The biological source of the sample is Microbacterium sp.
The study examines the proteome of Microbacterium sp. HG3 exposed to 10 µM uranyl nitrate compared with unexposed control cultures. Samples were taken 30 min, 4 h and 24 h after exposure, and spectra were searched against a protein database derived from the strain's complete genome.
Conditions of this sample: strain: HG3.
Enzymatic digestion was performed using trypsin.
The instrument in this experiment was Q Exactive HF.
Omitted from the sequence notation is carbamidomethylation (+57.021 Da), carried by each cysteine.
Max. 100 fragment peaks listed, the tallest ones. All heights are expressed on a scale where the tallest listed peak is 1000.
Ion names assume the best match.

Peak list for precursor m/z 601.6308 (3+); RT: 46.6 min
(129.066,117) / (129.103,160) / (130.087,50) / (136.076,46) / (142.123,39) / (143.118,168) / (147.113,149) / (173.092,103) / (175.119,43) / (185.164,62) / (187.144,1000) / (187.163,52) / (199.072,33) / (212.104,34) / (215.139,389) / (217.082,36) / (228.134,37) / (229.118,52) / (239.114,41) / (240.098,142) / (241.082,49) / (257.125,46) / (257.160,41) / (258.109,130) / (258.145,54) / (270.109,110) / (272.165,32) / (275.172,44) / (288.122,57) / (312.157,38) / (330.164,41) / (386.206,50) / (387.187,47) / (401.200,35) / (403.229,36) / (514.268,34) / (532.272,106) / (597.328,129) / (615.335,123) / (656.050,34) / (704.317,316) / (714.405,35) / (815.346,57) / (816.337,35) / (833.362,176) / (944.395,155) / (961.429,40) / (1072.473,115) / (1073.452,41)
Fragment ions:
y1-H2O	129.103
y1-NH3	130.087
y1	147.113
internal TA	173.092
a2	187.144
internal DT-H2O	199.072
b2	215.139
internal DT	217.082
internal VQ	228.134
internal LD	229.118
internal QE-H2O	240.098
internal QQ	257.125
y2-H2O	257.160
internal QE	258.109
y2-NH3	258.145
internal DTA-H2O	270.109
y2	275.172
internal DTA	288.122
internal LDT-H2O	312.157
internal LDT	330.164
y3-NH3	386.206
internal DTAV	387.187
internal LDTA	401.200
y3	403.229
y4-H2O	514.268
y4	532.272
b6-H2O	597.328
b6	615.335
y6	704.317
b7	714.405
y7-H2O	815.346
y7-NH3	816.337
y7	833.362
y8-NH3	944.395
y8	961.429
Leading candidate: TLLDTAVQQEGDEQQK
Confidence: confident, 99%
Precursor error: +0.7 ppm
Matched intensity: 82%
Backbone bonds with an ion: 10 of 15
Neutral mass: 1801.871 Da
Order taken from the database: T1-L2, L3-A6, G11-D12